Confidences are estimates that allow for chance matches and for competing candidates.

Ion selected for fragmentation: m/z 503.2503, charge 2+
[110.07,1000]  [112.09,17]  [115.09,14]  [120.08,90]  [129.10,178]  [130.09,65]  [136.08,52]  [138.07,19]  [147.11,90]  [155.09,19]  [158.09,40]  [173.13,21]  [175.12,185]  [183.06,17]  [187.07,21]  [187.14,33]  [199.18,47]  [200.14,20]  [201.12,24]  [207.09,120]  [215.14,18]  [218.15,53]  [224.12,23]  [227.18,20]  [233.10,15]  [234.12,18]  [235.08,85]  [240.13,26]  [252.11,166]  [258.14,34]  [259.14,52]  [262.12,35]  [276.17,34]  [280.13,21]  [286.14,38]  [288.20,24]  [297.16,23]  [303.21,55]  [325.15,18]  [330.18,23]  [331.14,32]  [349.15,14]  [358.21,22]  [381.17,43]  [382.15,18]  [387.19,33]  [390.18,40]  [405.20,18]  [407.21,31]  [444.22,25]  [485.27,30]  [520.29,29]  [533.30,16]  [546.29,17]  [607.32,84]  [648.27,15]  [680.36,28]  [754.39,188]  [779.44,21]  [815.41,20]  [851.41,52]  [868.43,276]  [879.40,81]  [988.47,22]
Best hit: HNFSIMTR
Estimated confidence: 99%
Error: -0.1 ppm; Share of listed intensity explained: 65%; Backbone bonds with an ion: 7 of 7; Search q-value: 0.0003; Precursor neutral mass: 1004.486 Da; Order not shown by the fragments: none
Assignments:
mz,ion
110.07,immonium H
868.43,y(7)
754.39,y(6)
175.12,y(1)
252.11,b(2)
120.08,immonium F
235.08,b(2)-NH3
607.32,y(5)
851.41,y(7)-NH3
259.14,y(2)-NH3
381.17,b(3)-H2O
390.18,y(3)-NH3
158.09,y(1)-NH3
262.12,internal NF
276.17,y(2)
331.14,internal NFS-H2O
407.21,y(3)
520.29,y(4)
201.12,internal SI
224.12,a(2)
173.13,internal SI-CO
382.15,b(3)-NH3
234.12,internal NF-CO
112.09,immonium R-NH3
233.10,internal MT
349.15,internal NFS

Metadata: Organisms in this study: Spodoptera frugiperda and Trichoplusia ni. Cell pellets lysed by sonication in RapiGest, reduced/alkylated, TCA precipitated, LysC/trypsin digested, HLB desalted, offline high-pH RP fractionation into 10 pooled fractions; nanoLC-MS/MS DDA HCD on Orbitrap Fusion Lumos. Recorded for this sample: strain: Sf21; material: cells; extract: tryptic peptides, high pH reversed-phase prefractionated; method: MaxQuant Andromeda peak list, HCD FTMS. Enzymatic digestion was performed using trypsin. Charge deconvolution was applied to those fragments whose charge was readable.